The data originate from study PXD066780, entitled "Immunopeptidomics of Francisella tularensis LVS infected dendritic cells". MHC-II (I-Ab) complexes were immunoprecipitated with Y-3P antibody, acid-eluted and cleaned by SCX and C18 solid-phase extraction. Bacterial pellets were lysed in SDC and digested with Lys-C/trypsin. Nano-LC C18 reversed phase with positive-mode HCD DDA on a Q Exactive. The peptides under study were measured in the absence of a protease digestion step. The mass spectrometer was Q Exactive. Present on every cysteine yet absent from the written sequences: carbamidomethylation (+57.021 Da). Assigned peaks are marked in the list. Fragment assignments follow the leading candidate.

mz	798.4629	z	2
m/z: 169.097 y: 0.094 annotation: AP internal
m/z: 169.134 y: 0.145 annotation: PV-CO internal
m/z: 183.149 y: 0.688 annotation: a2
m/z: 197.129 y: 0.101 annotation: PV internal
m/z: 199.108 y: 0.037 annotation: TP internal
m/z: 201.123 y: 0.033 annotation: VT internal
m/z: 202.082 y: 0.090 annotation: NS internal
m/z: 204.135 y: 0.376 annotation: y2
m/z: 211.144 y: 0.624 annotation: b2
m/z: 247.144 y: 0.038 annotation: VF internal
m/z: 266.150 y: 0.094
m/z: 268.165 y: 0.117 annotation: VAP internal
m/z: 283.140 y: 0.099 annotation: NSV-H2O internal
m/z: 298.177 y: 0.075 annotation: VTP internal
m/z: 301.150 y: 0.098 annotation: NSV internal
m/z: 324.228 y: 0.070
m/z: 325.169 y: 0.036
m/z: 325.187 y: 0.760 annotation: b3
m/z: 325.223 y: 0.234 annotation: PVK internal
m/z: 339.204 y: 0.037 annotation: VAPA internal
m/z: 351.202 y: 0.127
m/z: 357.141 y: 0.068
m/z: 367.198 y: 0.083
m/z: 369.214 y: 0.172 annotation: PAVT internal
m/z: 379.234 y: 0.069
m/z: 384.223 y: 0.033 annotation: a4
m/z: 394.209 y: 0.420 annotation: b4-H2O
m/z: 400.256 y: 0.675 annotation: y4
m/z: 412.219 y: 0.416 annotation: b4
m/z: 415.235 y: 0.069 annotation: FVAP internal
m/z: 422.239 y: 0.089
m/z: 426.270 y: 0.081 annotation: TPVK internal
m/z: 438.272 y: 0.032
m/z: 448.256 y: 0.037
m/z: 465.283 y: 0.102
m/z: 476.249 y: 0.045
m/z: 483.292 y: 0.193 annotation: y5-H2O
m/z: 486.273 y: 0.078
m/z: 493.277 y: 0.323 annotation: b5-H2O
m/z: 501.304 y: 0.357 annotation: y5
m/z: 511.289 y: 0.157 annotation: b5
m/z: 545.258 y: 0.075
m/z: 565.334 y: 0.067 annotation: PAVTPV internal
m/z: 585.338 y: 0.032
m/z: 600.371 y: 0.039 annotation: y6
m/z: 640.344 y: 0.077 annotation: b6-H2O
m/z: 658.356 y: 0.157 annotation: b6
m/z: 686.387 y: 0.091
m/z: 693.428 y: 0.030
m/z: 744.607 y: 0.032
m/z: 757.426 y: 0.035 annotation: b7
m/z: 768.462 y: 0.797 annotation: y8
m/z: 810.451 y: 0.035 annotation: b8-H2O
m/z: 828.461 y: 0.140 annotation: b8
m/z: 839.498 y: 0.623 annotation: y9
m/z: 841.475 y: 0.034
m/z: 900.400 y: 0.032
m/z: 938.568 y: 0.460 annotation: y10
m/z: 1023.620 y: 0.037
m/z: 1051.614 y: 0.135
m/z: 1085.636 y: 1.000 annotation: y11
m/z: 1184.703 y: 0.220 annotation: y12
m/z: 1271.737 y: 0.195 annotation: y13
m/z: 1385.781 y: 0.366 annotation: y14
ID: PLNSVFVAPAVTPVKG
Conf.: 99%
Mods: none; Monoisotopic mass: 1594.9083 Da; Mass error: +1.9 ppm; Cleavages seen: 11 of 15; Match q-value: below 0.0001; Protein match: Cyclic GMP-AMP phosphodiesterase SMPDL3A (Smpdl3a, P70158); Location: 306-321; Residues whose order the peaks leave open: P1-L2, P9-A10, P13-V14, K15-G16